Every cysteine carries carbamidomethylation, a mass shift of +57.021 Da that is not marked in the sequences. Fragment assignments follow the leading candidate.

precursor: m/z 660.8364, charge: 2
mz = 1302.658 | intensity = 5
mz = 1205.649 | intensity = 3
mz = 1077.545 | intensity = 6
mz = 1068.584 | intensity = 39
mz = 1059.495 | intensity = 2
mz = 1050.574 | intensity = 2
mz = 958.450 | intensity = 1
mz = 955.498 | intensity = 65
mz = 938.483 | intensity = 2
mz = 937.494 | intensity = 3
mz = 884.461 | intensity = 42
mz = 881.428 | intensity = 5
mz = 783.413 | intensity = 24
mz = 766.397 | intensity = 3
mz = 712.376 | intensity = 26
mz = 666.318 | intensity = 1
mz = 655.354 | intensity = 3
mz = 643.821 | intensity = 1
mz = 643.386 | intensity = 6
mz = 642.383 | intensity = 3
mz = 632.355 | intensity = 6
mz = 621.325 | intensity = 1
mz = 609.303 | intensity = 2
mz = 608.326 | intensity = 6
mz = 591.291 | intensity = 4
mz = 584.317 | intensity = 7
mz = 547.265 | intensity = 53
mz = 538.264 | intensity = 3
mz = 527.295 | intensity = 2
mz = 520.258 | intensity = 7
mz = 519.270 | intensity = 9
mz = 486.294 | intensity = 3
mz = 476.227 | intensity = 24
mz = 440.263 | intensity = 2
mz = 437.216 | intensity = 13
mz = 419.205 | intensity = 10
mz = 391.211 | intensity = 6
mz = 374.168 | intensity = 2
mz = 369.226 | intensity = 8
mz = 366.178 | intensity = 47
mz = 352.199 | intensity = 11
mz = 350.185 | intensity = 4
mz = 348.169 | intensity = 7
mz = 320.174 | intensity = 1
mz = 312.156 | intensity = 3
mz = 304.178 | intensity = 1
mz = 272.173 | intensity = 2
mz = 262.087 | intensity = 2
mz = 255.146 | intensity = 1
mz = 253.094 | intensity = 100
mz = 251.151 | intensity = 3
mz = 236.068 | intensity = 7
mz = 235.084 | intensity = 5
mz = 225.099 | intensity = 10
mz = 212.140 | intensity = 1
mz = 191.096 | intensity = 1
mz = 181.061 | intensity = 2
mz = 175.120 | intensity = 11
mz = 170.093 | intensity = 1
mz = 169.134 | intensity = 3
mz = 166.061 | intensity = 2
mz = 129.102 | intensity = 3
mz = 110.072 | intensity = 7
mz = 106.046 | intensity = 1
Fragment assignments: imm. H at 110.07, y1+ at 175.12, a2+ at 225.10, b2-H2O+ at 235.08, int(HL) at 251.15, b2+ at 253.09, y2-NH3+ at 255.15, y2+ at 272.17, b3-H2O+ at 348.17, y3-NH3+ at 352.20, b3+ at 366.18, y3+ at 369.23, b4-H2O+ at 419.21, b4+ at 437.22, y4+ at 440.26, b5-H2O+ at 520.26, y5+ at 527.30, b5+ at 538.26, y6+ at 584.32, b6-H2O+ at 591.29, b6+ at 609.30, y7+ at 655.35, b7+ at 666.32, y8+ at 712.38, y9+ at 783.41, y10+ at 884.46, y11-H2O+ at 937.49, y11+ at 955.50, y12-H2O+ at 1050.57, y12+ at 1068.58, y13+ at 1205.65
Call: DHLATAGAGSAPPR
Assignment confidence: near certain
PTMs: none; Chemical formula: C55H89N19O19; Monoisotopic mass: 1319.6582 Da; Error: +0.0 ppm; Matched intensity: 73%; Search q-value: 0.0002; Organism: Streptomyces rimosus; Precursor neutral mass: 1319.658 Da; Stretches of unproven order: none

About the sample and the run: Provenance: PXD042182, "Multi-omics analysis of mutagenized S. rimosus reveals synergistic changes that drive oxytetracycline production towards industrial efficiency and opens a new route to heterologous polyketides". Species sampled: Streptomyces rimosus subsp. rimosus. Recorded for this sample: material: cells. Digestion of the proteins employed trypsin. Data acquired on Q Exactive HF. The peak lists were processed by MaxQuant, which moves fragments of known charge to their 1+ m/z.